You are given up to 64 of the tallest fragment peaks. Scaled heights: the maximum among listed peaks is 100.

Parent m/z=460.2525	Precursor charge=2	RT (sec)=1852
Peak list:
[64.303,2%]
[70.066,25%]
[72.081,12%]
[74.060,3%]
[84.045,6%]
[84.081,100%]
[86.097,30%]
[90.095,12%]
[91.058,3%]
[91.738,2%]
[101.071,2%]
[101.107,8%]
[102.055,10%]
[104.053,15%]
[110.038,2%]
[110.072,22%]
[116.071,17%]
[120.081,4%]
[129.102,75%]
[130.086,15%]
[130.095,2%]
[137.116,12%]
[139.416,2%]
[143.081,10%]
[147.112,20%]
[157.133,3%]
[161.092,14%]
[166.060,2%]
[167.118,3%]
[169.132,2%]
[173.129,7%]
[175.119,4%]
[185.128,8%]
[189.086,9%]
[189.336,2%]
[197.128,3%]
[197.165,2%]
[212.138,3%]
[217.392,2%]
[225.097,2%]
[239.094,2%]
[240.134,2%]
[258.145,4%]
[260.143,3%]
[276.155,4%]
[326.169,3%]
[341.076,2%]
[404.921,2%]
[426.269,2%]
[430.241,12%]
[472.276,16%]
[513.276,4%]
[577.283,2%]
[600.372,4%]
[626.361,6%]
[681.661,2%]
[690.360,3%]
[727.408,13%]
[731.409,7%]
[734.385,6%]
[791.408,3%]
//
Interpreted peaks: 147.11 = y1, 276.16 = y2, 472.28 = y4, 600.37 = y5, 731.41 = y6, 189.09 = b2, 129.10 = y1-18, 130.09 = y1-17, 258.15 = y2-18, 161.09 = a2, 326.17 = PVQ(+0.98) internal, 70.07 = imm P, 72.08 = imm V, 74.06 = imm T, 84.08 = imm K-17, 101.11 = imm K, 104.05 = imm M
Candidate: STMKPVQ(+0.98)K
Confidence in the match: 0.90
Other candidates: none in contention
Chemical formula: C39H70N10O13S
Mass error: +6.5 ppm
Matched intensity: 58%
From protein: Endoplasmic reticulum chaperone BiP (HSPA5, P11021)
Location: 337-344

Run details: organism=Homo sapiens. Sample conditions: method: SILAC spike-in standard, Q Exactive LC-MS/MS. Enzyme used for proteolysis: trypsin. Ion dissociation was performed by HCD.